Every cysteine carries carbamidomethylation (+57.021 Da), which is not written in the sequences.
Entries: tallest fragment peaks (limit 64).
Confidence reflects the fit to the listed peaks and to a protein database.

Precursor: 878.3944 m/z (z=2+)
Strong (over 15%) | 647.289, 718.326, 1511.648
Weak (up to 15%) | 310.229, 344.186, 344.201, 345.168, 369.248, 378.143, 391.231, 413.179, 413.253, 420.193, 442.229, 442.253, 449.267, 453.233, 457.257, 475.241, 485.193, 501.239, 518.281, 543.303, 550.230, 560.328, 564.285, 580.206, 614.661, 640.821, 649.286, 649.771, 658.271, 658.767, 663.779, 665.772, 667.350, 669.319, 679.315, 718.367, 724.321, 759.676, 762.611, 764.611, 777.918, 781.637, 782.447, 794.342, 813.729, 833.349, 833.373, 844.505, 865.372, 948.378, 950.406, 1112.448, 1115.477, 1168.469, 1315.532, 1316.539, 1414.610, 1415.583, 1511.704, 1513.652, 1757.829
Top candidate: MLPVFGYDDAPHGHAE
Probability correct: 99%
Next best: none found
Mods: none | Molecular formula: C79H110N20O24S | Theoretical neutral mass: 1754.7723 Da | Precursor mass error: +1.1 ppm | Share of listed intensity explained: 52% | Bond coverage: 10 of 15 | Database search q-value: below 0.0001 | Neutral mass: 1754.774 Da | Termini: one end was not made by the enzyme
Peak annotations: y4 = 413.179; y5 = 550.230; internal PVFGY = 564.285; y6 = 647.289; y12(2+) = 658.271; y7 = 718.326; y8 = 833.349; y9 = 948.378; y11 = 1168.469; y12 = 1315.532; y13 = 1414.610; y14 = 1511.648

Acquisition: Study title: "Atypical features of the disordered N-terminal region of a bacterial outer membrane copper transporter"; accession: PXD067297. Derived from Caulobacter vibrioides NA1000. The sample: strain: NA1000; medium: PYE. Peptides were produced with trypsin as the protease. Mass spectrometer: timsTOF Pro.